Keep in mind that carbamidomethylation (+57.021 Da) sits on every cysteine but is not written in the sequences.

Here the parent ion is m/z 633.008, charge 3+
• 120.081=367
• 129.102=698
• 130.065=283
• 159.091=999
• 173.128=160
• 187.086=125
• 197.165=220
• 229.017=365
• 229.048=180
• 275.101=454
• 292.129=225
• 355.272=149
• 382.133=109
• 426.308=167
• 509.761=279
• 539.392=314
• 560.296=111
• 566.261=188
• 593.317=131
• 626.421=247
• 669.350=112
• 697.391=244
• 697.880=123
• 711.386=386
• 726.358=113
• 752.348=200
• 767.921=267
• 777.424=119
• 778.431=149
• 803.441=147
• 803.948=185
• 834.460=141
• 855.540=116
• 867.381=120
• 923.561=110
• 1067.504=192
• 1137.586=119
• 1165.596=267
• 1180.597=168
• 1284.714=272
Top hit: KLIALSIDSVEDHLAWS
Conf.: confident
Elemental formula: C86H137N21O27 | Calculated monoisotopic mass: 1895.9993 Da | Protein: Peroxiredoxin-6 (PRDX6, P30041) | Protein positions: 67-83
Assigned peaks: 159.09 imm W; 711.39 b13++; 539.39 b5; 1284.71 b12; 767.92 b14++; 626.42 b6; 292.13 y2; 803.95 b15++ 13C; 426.31 b4; 355.27 b3; 803.44 b15++; 923.56 b9-H2O; 382.13 EDH internal

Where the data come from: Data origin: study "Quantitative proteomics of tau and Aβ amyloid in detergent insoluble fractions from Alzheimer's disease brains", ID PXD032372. Sample from Homo sapiens. Enzymatic digestion was performed using Lys-N. For these measurements the instrument was Orbitrap Eclipse and fragmentation was done by HCD.